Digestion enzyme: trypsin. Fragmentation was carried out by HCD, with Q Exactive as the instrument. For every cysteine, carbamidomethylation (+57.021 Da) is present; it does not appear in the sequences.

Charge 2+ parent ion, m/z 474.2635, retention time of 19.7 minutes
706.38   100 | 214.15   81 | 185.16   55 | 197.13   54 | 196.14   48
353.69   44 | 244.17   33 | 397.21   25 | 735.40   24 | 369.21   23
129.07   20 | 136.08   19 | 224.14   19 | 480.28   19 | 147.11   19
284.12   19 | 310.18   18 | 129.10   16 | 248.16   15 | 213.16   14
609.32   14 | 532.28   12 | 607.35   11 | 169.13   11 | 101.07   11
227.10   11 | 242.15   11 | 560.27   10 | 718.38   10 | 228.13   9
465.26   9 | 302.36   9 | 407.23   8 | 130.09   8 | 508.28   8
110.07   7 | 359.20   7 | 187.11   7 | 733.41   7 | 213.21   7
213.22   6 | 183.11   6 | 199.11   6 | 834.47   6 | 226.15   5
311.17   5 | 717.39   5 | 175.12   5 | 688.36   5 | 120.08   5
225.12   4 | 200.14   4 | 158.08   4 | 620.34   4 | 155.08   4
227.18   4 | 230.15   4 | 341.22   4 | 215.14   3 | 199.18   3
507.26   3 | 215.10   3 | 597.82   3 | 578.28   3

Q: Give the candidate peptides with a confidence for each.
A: QIPEGIYK
Estimated probability: 0.98
Other candidates: none found

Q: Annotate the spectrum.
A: 101.07 (a1), 129.10 (y1-H2O), 130.09 (y1-NH3), 136.08 (imm. Y), 147.11 (y1), 199.11 (internal PE-CO), 214.15 (a2), 224.14 (b2-H2O), 225.12 (b2-NH3), 227.10 (internal PE), 242.15 (b2), 284.12 (internal PEG), 310.18 (y2), 353.69 (y6++), 397.21 (internal IPEG), 465.26 (precursor-H2O++), 480.28 (y4), 507.26 (b5-H2O), 560.27 (internal PEGIY), 609.32 (y5), 620.34 (b6-H2O), 688.36 (y6-H2O), 706.38 (y6)

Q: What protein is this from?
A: Lipoprotein (lssA, Q83XL0), residues 117 to 124 (not unique: other genes encoding it, 3).

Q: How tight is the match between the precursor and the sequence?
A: theoretical_mz=474.2635; error=+0.1 ppm.